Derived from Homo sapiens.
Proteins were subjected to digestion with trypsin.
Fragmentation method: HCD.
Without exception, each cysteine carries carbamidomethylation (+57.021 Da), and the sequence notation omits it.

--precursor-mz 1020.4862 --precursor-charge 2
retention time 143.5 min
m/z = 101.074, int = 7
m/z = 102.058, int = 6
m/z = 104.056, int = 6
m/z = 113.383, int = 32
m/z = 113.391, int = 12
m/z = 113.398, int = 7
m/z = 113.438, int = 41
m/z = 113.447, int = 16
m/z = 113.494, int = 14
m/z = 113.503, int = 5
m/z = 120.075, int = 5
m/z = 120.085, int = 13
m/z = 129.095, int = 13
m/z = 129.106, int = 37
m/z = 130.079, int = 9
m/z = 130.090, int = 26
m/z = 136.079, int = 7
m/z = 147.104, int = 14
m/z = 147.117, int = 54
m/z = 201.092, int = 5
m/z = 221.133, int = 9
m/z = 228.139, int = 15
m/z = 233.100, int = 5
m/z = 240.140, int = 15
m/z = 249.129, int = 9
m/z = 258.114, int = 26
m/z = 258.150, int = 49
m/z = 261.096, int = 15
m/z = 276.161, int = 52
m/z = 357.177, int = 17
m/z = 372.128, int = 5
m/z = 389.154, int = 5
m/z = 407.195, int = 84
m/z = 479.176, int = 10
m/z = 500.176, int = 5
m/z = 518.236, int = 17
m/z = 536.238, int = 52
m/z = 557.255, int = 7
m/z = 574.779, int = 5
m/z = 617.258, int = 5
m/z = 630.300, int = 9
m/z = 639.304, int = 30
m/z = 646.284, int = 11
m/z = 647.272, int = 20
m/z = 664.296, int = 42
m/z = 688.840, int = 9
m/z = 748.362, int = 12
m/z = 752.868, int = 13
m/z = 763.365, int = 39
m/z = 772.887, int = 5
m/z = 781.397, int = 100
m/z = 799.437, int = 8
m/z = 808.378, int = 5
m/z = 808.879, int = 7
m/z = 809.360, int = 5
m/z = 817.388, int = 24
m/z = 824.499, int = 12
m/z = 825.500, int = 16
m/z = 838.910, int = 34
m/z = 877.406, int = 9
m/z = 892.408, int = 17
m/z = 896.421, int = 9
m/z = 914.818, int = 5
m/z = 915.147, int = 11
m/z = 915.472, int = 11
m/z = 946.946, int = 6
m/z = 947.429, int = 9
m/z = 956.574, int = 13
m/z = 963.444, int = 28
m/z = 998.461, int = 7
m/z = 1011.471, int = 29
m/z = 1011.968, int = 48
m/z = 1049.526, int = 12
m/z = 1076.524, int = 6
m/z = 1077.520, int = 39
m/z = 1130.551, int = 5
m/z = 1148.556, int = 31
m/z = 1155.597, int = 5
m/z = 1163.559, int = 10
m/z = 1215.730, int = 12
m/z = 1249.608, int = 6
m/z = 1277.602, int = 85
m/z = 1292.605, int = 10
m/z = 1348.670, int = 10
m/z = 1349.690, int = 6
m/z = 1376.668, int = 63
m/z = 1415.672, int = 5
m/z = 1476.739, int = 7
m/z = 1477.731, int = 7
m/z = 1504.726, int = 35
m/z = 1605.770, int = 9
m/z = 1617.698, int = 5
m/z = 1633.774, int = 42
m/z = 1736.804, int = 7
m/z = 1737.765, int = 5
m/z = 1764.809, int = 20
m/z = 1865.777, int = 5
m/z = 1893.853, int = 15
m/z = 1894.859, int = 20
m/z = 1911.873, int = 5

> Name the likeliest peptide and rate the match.
FTDDLRESIAEVQEMEK, very strong, 99%

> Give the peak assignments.
407.195 is y_3; 536.238 is y_4; 664.296 is y_5; 763.365 is y_6; 892.408 is y_7; 963.444 is y_8; 1076.524 is y_9; 1163.559 is y_10; 1292.605 is y_11; 781.397 is y_13^2+; 838.910 is y_14^2+; 896.421 is y_15^2+; 946.946 is y_16^2+; 479.176 is b_4; 748.362 is b_6; 877.406 is b_7; 1077.520 is b_9; 1148.556 is b_10; 574.779 is b_10^2+; 1277.602 is b_11; 639.304 is b_11^2+; 1376.668 is b_12; 688.840 is b_12^2+; 1504.726 is b_13; 752.868 is b_13^2+; 1633.774 is b_14; 817.388 is b_14^2+; 1764.809 is b_15; 1893.853 is b_16; 947.429 is b_16^2+; 646.284 is y_5-H2O; 647.272 is y_5-NH3; 772.887 is y_13-NH3^2+; 1130.551 is b_10-H2O; 630.300 is b_11-H2O^2+; 808.378 is b_14-H2O^2+; 808.879 is b_14-NH3^2+; 1049.526 is a_9; 1249.608 is a_11; 1348.670 is a_12; 1476.739 is a_13; 1605.770 is a_14; 1736.804 is a_15; 1011.471 is precursor-H2O^2+; 1011.968 is precursor-NH3^2+; 357.177 is int EVQ; 1477.731 is a_13 isotope; 1894.859 is b_16 isotope

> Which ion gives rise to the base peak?
The ion y_13^2+ gives the peak at m/z 781.397; it corresponds to the last 13 residues (LRESIAEVQEMEK), charge 2+.